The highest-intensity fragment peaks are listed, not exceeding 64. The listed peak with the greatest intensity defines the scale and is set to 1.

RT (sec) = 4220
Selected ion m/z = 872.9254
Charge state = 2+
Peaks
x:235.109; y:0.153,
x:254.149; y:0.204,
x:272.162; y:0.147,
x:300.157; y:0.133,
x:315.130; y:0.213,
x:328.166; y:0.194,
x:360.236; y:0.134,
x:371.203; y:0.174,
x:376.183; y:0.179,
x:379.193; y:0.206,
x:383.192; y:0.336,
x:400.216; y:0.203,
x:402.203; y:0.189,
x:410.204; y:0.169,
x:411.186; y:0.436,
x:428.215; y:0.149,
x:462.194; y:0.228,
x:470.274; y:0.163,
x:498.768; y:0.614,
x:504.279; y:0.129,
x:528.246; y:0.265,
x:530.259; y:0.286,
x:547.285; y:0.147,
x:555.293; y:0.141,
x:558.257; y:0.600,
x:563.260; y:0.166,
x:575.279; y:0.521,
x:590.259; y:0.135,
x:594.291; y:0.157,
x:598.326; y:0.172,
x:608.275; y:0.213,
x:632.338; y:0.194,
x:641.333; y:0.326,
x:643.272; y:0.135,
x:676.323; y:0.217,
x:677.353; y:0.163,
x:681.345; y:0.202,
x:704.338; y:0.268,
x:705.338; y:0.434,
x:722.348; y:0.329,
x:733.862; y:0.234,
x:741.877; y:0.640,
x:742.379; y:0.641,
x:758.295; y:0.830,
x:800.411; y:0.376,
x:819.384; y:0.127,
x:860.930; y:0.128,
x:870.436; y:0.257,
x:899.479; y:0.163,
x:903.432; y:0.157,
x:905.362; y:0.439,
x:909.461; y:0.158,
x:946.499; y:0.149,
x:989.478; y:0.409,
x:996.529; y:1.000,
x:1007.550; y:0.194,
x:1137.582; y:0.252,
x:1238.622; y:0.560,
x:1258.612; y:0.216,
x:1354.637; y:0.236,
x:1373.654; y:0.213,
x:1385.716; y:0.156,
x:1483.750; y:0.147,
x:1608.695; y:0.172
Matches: {"DFPFTLDSFQSEAIK": "90%"}
PTMs: none; Elemental formula: C81H117N17O26; Error: +0.4 ppm; Bonds covered: 5 of 14
Matched peaks:
- y_13²⁺ 13C, 742.379
- y_13²⁺, 741.877
- y_11, 1238.622
- y_10, 1137.582
- b_5, 608.275
- y_8, 909.461
- y_12, 1385.716
- a_2, 235.109
- b_5-H2O, 590.259

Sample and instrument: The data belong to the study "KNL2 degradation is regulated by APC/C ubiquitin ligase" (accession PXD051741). The sample analysed here came from Arabidopsis thaliana. Sample conditions: extract: IgG bead affinity purification, in-gel tryptic digest. Digested with trypsin. The instrument in this experiment was maXis.